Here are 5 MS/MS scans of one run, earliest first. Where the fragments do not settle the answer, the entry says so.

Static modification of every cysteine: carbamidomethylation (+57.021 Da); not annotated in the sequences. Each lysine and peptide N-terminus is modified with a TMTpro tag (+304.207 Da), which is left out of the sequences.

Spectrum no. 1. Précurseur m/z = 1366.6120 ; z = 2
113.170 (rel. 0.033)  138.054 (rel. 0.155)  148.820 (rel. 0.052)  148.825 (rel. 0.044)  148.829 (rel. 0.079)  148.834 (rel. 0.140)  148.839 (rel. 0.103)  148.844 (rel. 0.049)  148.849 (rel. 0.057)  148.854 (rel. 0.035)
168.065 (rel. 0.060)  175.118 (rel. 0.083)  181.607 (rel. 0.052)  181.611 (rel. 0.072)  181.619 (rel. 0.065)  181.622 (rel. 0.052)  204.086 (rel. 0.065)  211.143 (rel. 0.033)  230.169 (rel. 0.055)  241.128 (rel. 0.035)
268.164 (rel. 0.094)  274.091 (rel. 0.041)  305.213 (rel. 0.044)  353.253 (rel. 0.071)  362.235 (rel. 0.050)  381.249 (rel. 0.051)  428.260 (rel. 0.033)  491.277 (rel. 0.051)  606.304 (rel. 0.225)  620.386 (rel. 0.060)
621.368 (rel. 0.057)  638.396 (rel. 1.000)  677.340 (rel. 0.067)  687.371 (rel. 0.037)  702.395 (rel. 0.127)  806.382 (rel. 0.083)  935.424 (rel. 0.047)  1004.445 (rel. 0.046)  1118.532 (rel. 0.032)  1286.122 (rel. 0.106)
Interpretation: GEDAEES(+79.97)LEEEEALDPLGIM(+15.99)R
ID confidence: good
Fragment matches:
113.170 (rel. 0.033)(none)  138.054 (rel. 0.155)(none)  148.820 (rel. 0.052)(none)  148.825 (rel. 0.044)(none)  148.829 (rel. 0.079)(none)  148.834 (rel. 0.140)(none)  148.839 (rel. 0.103)(none)  148.844 (rel. 0.049)(none)  148.849 (rel. 0.057)(none)  148.854 (rel. 0.035)(none)
168.065 (rel. 0.060)(none)  175.118 (rel. 0.083)(y1)  181.607 (rel. 0.052)(none)  181.611 (rel. 0.072)(none)  181.619 (rel. 0.065)(none)  181.622 (rel. 0.052)(none)  204.086 (rel. 0.065)(none)  211.143 (rel. 0.033)(none)  230.169 (rel. 0.055)(none)  241.128 (rel. 0.035)(none)
268.164 (rel. 0.094)(PLG internal)  274.091 (rel. 0.041)(none)  305.213 (rel. 0.044)(cleaved tag)  353.253 (rel. 0.071)(none)  362.235 (rel. 0.050)(b1)  381.249 (rel. 0.051)(PLGI internal)  428.260 (rel. 0.033)(y4-CH4SO)  491.277 (rel. 0.051)(b2)  606.304 (rel. 0.225)(b3)  620.386 (rel. 0.060)(none)
621.368 (rel. 0.057)(none)  638.396 (rel. 1.000)(y6-CH4SO)  677.340 (rel. 0.067)(b4)  687.371 (rel. 0.037)(none)  702.395 (rel. 0.127)(y6)  806.382 (rel. 0.083)(b5)  935.424 (rel. 0.047)(b6)  1004.445 (rel. 0.046)(b7-H3PO4)  1118.532 (rel. 0.032)(none)  1286.122 (rel. 0.106)(none)

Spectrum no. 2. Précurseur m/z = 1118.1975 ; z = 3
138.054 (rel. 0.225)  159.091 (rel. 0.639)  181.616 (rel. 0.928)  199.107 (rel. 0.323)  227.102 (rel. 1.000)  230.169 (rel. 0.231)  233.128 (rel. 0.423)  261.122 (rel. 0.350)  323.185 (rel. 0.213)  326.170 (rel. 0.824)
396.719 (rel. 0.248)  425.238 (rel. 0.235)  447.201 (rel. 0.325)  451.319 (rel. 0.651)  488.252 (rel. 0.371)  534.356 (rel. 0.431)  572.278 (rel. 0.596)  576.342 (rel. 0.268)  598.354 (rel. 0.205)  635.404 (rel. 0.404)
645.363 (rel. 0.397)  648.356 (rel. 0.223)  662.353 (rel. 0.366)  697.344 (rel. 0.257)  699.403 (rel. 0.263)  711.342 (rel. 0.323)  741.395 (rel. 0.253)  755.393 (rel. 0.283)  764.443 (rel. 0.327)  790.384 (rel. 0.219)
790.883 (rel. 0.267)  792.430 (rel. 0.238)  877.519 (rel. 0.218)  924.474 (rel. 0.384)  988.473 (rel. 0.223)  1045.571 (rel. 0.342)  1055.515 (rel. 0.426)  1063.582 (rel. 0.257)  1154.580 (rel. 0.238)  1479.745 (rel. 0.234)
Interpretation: RDS(+79.97)FIGTPYWMAPEVVMCETM(+15.99)K
ID confidence: good
Fragment matches:
138.054 (rel. 0.225)(none)  159.091 (rel. 0.639)(immonium W)  181.616 (rel. 0.928)(none)  199.107 (rel. 0.323)(none)  227.102 (rel. 1.000)(none)  230.169 (rel. 0.231)(none)  233.128 (rel. 0.423)(none)  261.122 (rel. 0.350)(none)  323.185 (rel. 0.213)(b3-H3PO4^2)  326.170 (rel. 0.824)(PEV internal)
396.719 (rel. 0.248)(b4-H3PO4^2)  425.238 (rel. 0.235)(PEVV internal)  447.201 (rel. 0.325)(PYW internal)  451.319 (rel. 0.651)(y1)  488.252 (rel. 0.371)(none)  534.356 (rel. 0.431)(y2-CH4SO)  572.278 (rel. 0.596)(b7-H2O^2)  576.342 (rel. 0.268)(b2)  598.354 (rel. 0.205)(y2)  635.404 (rel. 0.404)(y3-CH4SO)
645.363 (rel. 0.397)(b3-H3PO4)  648.356 (rel. 0.223)(none)  662.353 (rel. 0.366)(b9-H3PO4^2)  697.344 (rel. 0.257)(none)  699.403 (rel. 0.263)(y3)  711.342 (rel. 0.323)(b9^2)  741.395 (rel. 0.253)(none)  755.393 (rel. 0.283)(b10-H3PO4^2)  764.443 (rel. 0.327)(y4-CH4SO)  790.384 (rel. 0.219)(none)
790.883 (rel. 0.267)(none)  792.430 (rel. 0.238)(b4-H3PO4)  877.519 (rel. 0.218)(none)  924.474 (rel. 0.384)(y5-CH4SO)  988.473 (rel. 0.223)(y5)  1045.571 (rel. 0.342)(none)  1055.515 (rel. 0.426)(y6-CH4SO)  1063.582 (rel. 0.257)(b7-H3PO4)  1154.580 (rel. 0.238)(y7-CH4SO)  1479.745 (rel. 0.234)(y10-CH4SO)

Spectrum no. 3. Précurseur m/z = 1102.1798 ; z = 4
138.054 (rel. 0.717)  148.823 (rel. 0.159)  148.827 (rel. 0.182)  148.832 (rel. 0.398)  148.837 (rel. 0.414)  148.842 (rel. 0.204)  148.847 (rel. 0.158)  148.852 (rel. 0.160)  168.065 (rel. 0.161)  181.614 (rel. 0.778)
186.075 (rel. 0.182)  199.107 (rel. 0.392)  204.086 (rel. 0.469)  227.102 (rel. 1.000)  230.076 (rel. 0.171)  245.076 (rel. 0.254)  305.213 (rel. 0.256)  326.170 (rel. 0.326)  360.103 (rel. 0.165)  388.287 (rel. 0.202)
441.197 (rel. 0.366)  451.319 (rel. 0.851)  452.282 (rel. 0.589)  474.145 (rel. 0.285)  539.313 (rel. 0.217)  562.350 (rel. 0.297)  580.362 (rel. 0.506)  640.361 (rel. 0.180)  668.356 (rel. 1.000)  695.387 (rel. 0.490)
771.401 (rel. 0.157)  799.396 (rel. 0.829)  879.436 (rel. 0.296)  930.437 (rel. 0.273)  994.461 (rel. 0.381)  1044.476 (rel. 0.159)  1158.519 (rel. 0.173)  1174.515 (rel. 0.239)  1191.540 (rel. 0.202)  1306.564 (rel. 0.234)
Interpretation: FSEMMNNM(+15.99)GGDEDVDLPEVDGADDDS(+79.97)QDS(+79.97)DDEK
ID confidence: good
Fragment matches:
138.054 (rel. 0.717)(none)  148.823 (rel. 0.159)(none)  148.827 (rel. 0.182)(none)  148.832 (rel. 0.398)(none)  148.837 (rel. 0.414)(none)  148.842 (rel. 0.204)(none)  148.847 (rel. 0.158)(none)  148.852 (rel. 0.160)(none)  168.065 (rel. 0.161)(none)  181.614 (rel. 0.778)(none)
186.075 (rel. 0.182)(none)  199.107 (rel. 0.392)(PE-CO internal)  204.086 (rel. 0.469)(none)  227.102 (rel. 1.000)(PE internal)  230.076 (rel. 0.171)(GGD internal)  245.076 (rel. 0.254)(DE internal)  305.213 (rel. 0.256)(cleaved tag)  326.170 (rel. 0.326)(DLP internal)  360.103 (rel. 0.165)(DED internal)  388.287 (rel. 0.202)(none)
441.197 (rel. 0.366)(PEVD internal)  451.319 (rel. 0.851)(y1)  452.282 (rel. 0.589)(b1)  474.145 (rel. 0.285)(none)  539.313 (rel. 0.217)(b2)  562.350 (rel. 0.297)(y2-H2O)  580.362 (rel. 0.506)(y2)  640.361 (rel. 0.180)(a3)  668.356 (rel. 1.000)(b3)  695.387 (rel. 0.490)(y3)
771.401 (rel. 0.157)(a4)  799.396 (rel. 0.829)(b4)  879.436 (rel. 0.296)(y5-H3PO4)  930.437 (rel. 0.273)(b5)  994.461 (rel. 0.381)(y6-H3PO4)  1044.476 (rel. 0.159)(b6)  1158.519 (rel. 0.173)(b7)  1174.515 (rel. 0.239)(none)  1191.540 (rel. 0.202)(none)  1306.564 (rel. 0.234)(none)

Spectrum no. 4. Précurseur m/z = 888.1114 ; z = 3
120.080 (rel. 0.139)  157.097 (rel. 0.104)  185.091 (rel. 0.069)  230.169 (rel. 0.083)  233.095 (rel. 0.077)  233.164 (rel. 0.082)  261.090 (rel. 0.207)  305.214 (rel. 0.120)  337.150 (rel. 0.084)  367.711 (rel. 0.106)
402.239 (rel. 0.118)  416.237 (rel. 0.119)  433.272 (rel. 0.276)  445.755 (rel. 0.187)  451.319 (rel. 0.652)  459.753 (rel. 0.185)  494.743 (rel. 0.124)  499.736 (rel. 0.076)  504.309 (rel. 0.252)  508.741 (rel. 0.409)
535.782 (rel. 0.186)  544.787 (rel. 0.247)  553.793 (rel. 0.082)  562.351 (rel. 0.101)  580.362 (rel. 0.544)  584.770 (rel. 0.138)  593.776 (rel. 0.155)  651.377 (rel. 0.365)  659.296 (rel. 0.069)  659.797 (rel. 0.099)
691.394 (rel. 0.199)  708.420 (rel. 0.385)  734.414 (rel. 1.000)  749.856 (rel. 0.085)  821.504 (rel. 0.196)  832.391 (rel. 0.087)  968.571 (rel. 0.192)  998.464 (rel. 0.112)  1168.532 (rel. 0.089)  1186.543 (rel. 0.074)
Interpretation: QAFT(+79.97)PSSTMMEVFLQEK
ID confidence: firm
Fragment matches:
120.080 (rel. 0.139)(immonium F)  157.097 (rel. 0.104)(PS-CO internal)  185.091 (rel. 0.069)(PS internal)  230.169 (rel. 0.083)(none)  233.095 (rel. 0.077)(TM internal)  233.164 (rel. 0.082)(none)  261.090 (rel. 0.207)(ME internal)  305.214 (rel. 0.120)(cleaved tag)  337.150 (rel. 0.084)(none)  367.711 (rel. 0.106)(none)
402.239 (rel. 0.118)(none)  416.237 (rel. 0.119)(none)  433.272 (rel. 0.276)(b1)  445.755 (rel. 0.187)(none)  451.319 (rel. 0.652)(y1)  459.753 (rel. 0.185)(none)  494.743 (rel. 0.124)(none)  499.736 (rel. 0.076)(none)  504.309 (rel. 0.252)(b2)  508.741 (rel. 0.409)(none)
535.782 (rel. 0.186)(none)  544.787 (rel. 0.247)(none)  553.793 (rel. 0.082)(none)  562.351 (rel. 0.101)(y2-H2O)  580.362 (rel. 0.544)(y2)  584.770 (rel. 0.138)(none)  593.776 (rel. 0.155)(none)  651.377 (rel. 0.365)(b3)  659.296 (rel. 0.069)(none)  659.797 (rel. 0.099)(none)
691.394 (rel. 0.199)(y3-NH3)  708.420 (rel. 0.385)(y3)  734.414 (rel. 1.000)(b4-H3PO4)  749.856 (rel. 0.085)(none)  821.504 (rel. 0.196)(y4)  832.391 (rel. 0.087)(b4)  968.571 (rel. 0.192)(y5)  998.464 (rel. 0.112)(b6-H2O)  1168.532 (rel. 0.089)(none)  1186.543 (rel. 0.074)(b8-H2O)

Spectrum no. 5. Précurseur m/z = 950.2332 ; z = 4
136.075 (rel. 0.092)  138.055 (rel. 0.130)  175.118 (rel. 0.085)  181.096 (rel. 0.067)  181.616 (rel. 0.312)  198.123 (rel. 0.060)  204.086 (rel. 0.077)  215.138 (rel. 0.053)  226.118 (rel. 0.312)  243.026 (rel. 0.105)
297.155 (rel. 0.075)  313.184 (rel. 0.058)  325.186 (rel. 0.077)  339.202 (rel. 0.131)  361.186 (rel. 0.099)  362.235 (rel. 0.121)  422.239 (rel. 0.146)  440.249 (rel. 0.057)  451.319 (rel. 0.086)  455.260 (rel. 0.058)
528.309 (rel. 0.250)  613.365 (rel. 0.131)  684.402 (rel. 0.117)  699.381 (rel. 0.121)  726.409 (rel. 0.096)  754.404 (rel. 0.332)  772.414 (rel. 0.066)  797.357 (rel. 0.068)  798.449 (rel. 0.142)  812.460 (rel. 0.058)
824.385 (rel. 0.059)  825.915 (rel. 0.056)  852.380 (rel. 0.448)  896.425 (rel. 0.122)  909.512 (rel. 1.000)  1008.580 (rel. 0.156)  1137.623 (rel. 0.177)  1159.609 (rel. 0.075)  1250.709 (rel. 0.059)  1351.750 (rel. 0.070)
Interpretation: GPS(+79.97)PEPPPS(+79.97)PLQVPTYPQLTLEVPQAPEVLR
ID confidence: fair
Other contenders: GPS(+79.97)PEPPPSPLQVPT(+79.97)YPQLTLEVPQAPEVLR [speculative]; GPS(+79.97)PEPPPSPLQVPTY(+79.97)PQLTLEVPQAPEVLR [speculative]
The site of the modification is ambiguous.
Fragment matches (best match):
136.075 (rel. 0.092)(immonium Y)  138.055 (rel. 0.130)(none)  175.118 (rel. 0.085)(y1)  181.096 (rel. 0.067)(none)  181.616 (rel. 0.312)(none)  198.123 (rel. 0.060)(PQ-CO internal)  204.086 (rel. 0.077)(none)  215.138 (rel. 0.053)(LT internal)  226.118 (rel. 0.312)(PQ internal)  243.026 (rel. 0.105)(none)
297.155 (rel. 0.075)(PQA internal)  313.184 (rel. 0.058)(none)  325.186 (rel. 0.077)(QVP internal)  339.202 (rel. 0.131)(PLQ internal)  361.186 (rel. 0.099)(none)  362.235 (rel. 0.121)(b1)  422.239 (rel. 0.146)(none)  440.249 (rel. 0.057)(PQLT internal)  451.319 (rel. 0.086)(none)  455.260 (rel. 0.058)(y8^2)
528.309 (rel. 0.250)(b3-H3PO4)  613.365 (rel. 0.131)(y5)  684.402 (rel. 0.117)(y6)  699.381 (rel. 0.121)(none)  726.409 (rel. 0.096)(none)  754.404 (rel. 0.332)(b5-H3PO4)  772.414 (rel. 0.066)(none)  797.357 (rel. 0.068)(none)  798.449 (rel. 0.142)(none)  812.460 (rel. 0.058)(y7)
824.385 (rel. 0.059)(a5)  825.915 (rel. 0.056)(none)  852.380 (rel. 0.448)(b5)  896.425 (rel. 0.122)(none)  909.512 (rel. 1.000)(y8)  1008.580 (rel. 0.156)(y9)  1137.623 (rel. 0.177)(y10)  1159.609 (rel. 0.075)(none)  1250.709 (rel. 0.059)(y11)  1351.750 (rel. 0.070)(y12)

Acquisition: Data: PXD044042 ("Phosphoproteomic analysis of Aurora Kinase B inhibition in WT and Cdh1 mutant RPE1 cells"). The origin of the sample is Homo sapiens. Urea lysis, reduction/alkylation, LysC/trypsin digestion, TMT16 labelling, pooling, Fe-NTA phosphopeptide enrichment, StageTip desalting; hrMS2 on Orbitrap Eclipse (flow-through fractionated by basic reverse phase for RTS-SPS-MS3). The sample: strain: RPE1; material: cells; tmt mix: wild type and Cdh1 mutant, barasertib and untreated. The proteins had been digested by trypsin. Recorded with HCD fragmentation (instrument: Orbitrap Eclipse).